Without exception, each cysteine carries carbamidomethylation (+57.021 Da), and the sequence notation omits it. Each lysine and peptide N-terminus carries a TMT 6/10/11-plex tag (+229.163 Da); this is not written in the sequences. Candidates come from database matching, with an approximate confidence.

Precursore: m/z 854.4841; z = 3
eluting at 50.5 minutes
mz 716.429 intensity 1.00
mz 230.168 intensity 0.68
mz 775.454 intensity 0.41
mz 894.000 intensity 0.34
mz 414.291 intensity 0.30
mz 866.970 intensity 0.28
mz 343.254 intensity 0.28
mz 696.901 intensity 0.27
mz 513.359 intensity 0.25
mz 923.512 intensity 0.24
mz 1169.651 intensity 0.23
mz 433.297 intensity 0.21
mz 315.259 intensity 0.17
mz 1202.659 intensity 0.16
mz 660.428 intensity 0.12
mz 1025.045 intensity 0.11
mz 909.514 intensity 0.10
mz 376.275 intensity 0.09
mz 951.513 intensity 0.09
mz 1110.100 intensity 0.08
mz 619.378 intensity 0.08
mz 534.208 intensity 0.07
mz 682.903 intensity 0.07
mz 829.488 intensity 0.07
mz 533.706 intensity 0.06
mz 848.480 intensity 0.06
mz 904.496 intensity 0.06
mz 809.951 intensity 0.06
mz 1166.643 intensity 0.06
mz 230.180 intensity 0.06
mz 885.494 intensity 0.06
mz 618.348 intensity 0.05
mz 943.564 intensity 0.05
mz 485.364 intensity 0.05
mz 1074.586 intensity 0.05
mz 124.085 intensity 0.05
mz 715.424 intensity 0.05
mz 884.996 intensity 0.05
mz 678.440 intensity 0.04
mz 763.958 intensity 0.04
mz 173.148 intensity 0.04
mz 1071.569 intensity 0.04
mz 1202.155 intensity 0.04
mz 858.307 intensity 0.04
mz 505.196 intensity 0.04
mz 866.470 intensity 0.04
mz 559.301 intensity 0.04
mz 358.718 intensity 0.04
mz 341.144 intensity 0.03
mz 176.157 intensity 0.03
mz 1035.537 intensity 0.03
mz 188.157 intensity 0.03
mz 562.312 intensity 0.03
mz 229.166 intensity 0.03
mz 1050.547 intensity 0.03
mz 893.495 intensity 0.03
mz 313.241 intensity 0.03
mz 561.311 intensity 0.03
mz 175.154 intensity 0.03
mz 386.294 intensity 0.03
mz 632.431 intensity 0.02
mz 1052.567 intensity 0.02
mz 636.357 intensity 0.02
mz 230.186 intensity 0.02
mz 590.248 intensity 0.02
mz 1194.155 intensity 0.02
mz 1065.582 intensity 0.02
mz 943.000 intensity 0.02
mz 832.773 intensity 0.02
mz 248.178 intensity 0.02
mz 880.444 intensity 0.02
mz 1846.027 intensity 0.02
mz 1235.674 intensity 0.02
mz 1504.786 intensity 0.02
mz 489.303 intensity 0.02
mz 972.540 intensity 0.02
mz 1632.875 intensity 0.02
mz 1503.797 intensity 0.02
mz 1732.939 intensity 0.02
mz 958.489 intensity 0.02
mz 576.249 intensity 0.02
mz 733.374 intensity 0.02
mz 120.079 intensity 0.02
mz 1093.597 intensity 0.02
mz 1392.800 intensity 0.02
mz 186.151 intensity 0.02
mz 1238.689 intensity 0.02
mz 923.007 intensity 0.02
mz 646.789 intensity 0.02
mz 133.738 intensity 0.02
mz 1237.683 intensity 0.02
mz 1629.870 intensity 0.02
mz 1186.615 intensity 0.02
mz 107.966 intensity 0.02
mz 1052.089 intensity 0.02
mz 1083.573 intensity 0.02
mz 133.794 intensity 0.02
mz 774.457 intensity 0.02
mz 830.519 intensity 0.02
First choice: IAVFN[Deamidated]EMKPENIPWGK [99%]
Elemental formula: C111[13C]12H192N23[15N]3O30S
Error: -1.1 ppm
Bonds covered: 14 of 15
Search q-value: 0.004
Order not fixed by the main ion series: P9-E10
Peaks accounted for:
  376.275 y1
  433.297 y2
  619.378 y3
  716.429 y4
  358.718 y4^2
  943.564 y6
  1169.651 y8
  763.958 y9^2
  894.000 y11^2
  951.513 y12^2
  1025.045 y13^2
  1074.586 y14^2
  1110.100 y15^2
  343.254 b1
  414.291 b2
  513.359 b3
  660.428 b4
  775.454 b5
  904.496 b6
  1035.537 b7
  1392.800 b8
  696.901 b8^2
  809.951 b10^2
  1732.939 b11
  866.970 b11^2
  1846.027 b12
  923.512 b12^2
  1093.597 b15^2
  884.996 y11-18^2
  885.494 y11-17^2
  943.000 y12-17^2
  1065.582 y14-18^2
  315.259 a1
  386.294 a2
  485.364 a3
  632.431 a4
  848.480 parent-18^3
  341.144 int. PEN
  489.303 int. MK
  618.348 int. EMK
  733.374 int. N[Deamidated]EMK
  120.079 imm. F

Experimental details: The sample comes from Eriocheir sinensis. Proteome profiling of the androgenic gland of the Chinese mitten crab, part of a genome project that combined multiple omics to study sexual development. Androgenic gland samples from three crabs were analysed with no experimental groups. Experimental condition: material: androgenic gland. Digested with trypsin. Instrument: Q Exactive HF (fragmentation by HCD).